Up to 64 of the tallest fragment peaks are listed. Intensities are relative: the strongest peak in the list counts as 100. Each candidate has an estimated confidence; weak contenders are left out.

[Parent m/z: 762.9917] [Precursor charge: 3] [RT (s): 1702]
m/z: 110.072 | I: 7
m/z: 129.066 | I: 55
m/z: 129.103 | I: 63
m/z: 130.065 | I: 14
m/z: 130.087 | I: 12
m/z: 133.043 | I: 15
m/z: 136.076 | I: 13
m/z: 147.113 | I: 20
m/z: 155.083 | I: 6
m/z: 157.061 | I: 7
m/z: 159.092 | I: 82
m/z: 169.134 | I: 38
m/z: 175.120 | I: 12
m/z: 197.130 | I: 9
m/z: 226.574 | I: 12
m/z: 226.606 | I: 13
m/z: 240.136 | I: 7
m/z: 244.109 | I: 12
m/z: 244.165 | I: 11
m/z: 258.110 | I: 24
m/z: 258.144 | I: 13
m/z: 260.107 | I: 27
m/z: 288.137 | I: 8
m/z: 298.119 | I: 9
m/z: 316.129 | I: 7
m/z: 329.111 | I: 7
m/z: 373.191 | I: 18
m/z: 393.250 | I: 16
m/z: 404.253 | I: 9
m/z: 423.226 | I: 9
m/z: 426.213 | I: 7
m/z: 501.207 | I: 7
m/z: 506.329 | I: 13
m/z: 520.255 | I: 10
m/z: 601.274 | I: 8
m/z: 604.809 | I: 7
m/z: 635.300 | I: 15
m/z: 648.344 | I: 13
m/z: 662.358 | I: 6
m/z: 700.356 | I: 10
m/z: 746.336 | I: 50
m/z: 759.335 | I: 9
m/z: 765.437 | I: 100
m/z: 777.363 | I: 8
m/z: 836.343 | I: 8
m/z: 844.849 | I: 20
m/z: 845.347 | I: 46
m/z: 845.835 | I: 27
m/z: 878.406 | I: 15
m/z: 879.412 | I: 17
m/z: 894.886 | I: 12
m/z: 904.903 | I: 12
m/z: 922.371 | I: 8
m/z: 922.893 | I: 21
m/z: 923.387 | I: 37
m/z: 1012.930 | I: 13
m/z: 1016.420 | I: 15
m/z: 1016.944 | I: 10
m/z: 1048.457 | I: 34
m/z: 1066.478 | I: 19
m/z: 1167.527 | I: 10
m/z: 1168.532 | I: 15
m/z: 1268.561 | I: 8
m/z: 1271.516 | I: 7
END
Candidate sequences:
1) GAEWGVGDC(+57.02)STTGMTDEEKEK (99%)
Elemental formula: C92H143N25O39S2
Monoisotopic mass: 2285.9416 Da
Error: +5.1 ppm
Cleavages seen: 11 of 20
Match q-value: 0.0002
Order taken from the database: G1-A2, V6-S10, G13-M14, D16-E18, K19-E20
Fragment matches: immonium W = 159.092, y1-H2O = 129.103, b2 = 129.066, y9-H2O = 1048.457, b3 = 258.110, y1 = 147.113, y9 = 1066.478, y7 = 878.406, immonium C(cam) = 133.043, y2-H2O = 258.144, y1-NH3 = 130.087, y10 = 1167.527, y3 = 404.253, y17++ = 922.371, y11 = 1268.561, y6 = 777.363, b5 = 501.207

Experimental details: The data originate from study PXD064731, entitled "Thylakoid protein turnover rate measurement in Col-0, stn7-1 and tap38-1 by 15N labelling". Sample: Arabidopsis thaliana. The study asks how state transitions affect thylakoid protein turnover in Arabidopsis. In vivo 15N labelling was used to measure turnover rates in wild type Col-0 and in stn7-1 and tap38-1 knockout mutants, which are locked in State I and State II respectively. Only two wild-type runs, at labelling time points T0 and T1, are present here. Thylakoid proteins reduced (TCEP), alkylated (iodoacetamide), trypsin in-solution digest, C18 desalting; nano-LC (Ultimate 3000, PepMap C18) on Orbitrap Exploris 240 with a long acetonitrile gradient; 15N metabolic labelling for turnover. The peptides come from proteins digested with trypsin. Acquisition details: instrument Orbitrap Exploris 240, fragmentation HCD.